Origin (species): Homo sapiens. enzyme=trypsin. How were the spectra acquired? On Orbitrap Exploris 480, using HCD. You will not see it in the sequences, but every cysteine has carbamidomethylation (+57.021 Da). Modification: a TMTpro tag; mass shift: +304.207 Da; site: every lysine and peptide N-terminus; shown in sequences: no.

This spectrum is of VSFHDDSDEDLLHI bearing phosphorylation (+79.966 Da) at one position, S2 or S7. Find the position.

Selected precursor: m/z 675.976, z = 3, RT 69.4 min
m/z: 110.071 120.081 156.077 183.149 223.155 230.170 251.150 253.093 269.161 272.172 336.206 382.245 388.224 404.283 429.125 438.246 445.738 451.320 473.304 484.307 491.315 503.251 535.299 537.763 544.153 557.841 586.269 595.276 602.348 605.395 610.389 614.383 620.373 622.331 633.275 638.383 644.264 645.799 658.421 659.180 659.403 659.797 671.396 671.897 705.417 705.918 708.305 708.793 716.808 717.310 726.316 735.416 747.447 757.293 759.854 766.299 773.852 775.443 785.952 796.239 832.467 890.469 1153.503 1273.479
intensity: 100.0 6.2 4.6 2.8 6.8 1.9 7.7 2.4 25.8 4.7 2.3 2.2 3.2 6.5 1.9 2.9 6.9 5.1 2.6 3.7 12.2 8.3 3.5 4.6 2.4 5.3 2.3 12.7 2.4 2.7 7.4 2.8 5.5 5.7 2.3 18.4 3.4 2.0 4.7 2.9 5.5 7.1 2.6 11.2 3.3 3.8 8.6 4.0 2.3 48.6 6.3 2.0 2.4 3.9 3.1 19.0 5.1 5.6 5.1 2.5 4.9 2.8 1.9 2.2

S7 bears the modification, and the peptide is VSFHDDS[+79.9663]DEDLLHI. b2 at 491.315, b6(2+) at 503.251 and b3 at 638.383 can be explained by S7 but not by S2.

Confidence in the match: 0.99
Labelled peaks:
269.161,y2
382.245,y3
404.283,b1
491.315,b2
638.383,b3
775.443,b4
388.224,b4(2+)
890.469,b5
445.738,b5(2+)
503.251,b6(2+)
644.264,b8(2+)
766.299,b10(2+)
251.150,y2-18
1153.503,y10-98
473.304,b2-18
620.373,b3-18
537.763,b7-98(2+)
595.276,b8-98(2+)
659.797,b9-98(2+)
717.310,b10-98(2+)
757.293,b10-18(2+)
773.852,b11-98(2+)
610.389,a3
747.447,a4
253.093,int HD
110.071,Imm-H
120.081,Imm-F